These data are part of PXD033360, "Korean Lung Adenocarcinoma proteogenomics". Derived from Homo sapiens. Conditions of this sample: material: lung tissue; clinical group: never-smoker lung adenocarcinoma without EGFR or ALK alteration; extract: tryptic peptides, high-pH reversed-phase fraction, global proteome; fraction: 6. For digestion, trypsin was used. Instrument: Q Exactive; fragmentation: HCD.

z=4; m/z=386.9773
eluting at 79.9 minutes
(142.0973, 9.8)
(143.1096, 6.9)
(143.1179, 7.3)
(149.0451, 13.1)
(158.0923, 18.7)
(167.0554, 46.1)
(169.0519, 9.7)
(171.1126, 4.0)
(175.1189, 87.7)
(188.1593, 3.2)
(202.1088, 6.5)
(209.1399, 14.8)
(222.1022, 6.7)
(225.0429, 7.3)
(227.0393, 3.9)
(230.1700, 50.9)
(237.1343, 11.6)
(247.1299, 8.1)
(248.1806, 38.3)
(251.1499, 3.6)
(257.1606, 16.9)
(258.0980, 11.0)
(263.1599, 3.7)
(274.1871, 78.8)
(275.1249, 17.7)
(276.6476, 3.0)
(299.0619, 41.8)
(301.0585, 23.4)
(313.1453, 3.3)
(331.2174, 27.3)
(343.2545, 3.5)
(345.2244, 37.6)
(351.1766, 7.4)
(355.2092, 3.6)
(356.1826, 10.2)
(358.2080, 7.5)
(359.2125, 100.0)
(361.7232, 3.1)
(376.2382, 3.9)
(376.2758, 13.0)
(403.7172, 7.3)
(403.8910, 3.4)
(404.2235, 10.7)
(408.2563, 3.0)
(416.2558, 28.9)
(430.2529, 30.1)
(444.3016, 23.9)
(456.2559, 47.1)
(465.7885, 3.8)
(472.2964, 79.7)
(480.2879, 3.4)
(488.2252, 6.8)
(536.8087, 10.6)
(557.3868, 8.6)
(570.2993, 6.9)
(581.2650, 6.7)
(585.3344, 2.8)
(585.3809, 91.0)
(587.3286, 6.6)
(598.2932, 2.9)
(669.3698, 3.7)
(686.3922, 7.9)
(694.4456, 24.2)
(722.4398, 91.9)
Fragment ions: [(175.12, "y1 +R"), (274.19, "y2 +V"), (345.22, "y3 +A"), (587.33, "y5 +NQ"), (686.39, "y6 +V"), (359.21, "b1 +[+229.1629]-E"), (472.30, "b2 +I"), (585.38, "b3 +L"), (722.44, "b4 +H"), (361.72, "b4++"), (430.25, "b5++ +H"), (536.81, "b7++ +VN"), (358.21, "b7+++"), (158.09, "y1-NH3"), (257.16, "y2-NH3"), (456.26, "y4-NH3"), (570.30, "y5-NH3"), (669.37, "y6-NH3"), (403.72, "y7-NH3++"), (585.33, "y10-NH3++"), (331.22, "a1"), (444.30, "a2"), (557.39, "a3"), (694.45, "a4"), (143.12, "internal AV-CO"), (171.11, "internal AV"), (209.14, "internal HV-CO"), (237.13, "internal HV"), (247.13, "internal HH-CO"), (251.15, "internal LH"), (275.12, "internal HH"), (351.18, "internal HVN"), (230.17, "whole tag")]
Top candidate: [+229.1629]-EILHHVNQAVR
Estimated confidence: 0.99
Competing matches: none
Chemical formula: C65[13C]4H114N21[15N]O18 | Calculated mass: 1543.8786 Da | Precursor error: +1.0 ppm | Intensity explained: 73% | From protein: Rho guanine nucleotide exchange factor 1 (ARHGEF1, Q92888) | Protein positions: 597-607 | Taxon: Homo sapiens | Residues the ladder does not order: none